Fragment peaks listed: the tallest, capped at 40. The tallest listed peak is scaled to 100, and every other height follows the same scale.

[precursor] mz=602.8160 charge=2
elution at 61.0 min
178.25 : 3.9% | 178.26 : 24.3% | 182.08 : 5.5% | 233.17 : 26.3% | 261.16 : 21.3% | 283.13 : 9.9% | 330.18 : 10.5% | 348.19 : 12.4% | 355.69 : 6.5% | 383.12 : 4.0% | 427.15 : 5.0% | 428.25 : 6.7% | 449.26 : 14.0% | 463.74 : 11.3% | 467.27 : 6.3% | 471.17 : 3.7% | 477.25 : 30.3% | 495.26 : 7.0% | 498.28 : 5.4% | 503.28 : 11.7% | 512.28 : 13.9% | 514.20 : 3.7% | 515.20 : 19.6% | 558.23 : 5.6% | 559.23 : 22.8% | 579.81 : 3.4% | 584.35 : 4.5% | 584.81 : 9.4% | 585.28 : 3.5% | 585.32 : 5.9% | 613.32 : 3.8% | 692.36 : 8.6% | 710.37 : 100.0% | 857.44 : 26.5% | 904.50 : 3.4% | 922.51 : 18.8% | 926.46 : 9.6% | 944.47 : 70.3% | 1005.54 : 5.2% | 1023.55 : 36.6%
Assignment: FLSFPTTKTY - almost certain, 98%
Mods: none
Elemental formula: C59H85N11O16
Calculated mass: 1203.6176 Da
Precursor mass error: -0.1 ppm
Share of listed intensity explained: 75%
Cleavages seen: 6 of 9
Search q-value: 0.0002
Observed mass: 1203.617 Da
Order not shown by the fragments: F1-L2, T6-K8
Assignments: 182.08 is y1, 283.13 is y2, 613.32 is y5, 710.37 is y6, 355.69 is y6^2, 857.44 is y7, 944.47 is y8, 261.16 is b2, 348.19 is b3, 495.26 is b4, 922.51 is b8, 1023.55 is b9, 692.36 is y6-18, 926.46 is y8-18, 463.74 is y8-18^2, 330.18 is b3-18, 477.25 is b4-18, 904.50 is b8-18, 1005.54 is b9-18, 503.28 is b9-18^2, 233.17 is a2, 467.27 is a4, 428.25 is int PTTK

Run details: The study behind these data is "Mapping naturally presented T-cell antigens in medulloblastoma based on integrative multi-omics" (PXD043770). Sample from Homo sapiens. Sample details: material: brain tumor tissue; clinical group: medulloblastoma; extract: HLA class I immunoprecipitation (W6/32). Prep note: protease digestion skipped. The measurements used Orbitrap Fusion Lumos as the mass spectrometer and CID for fragmentation.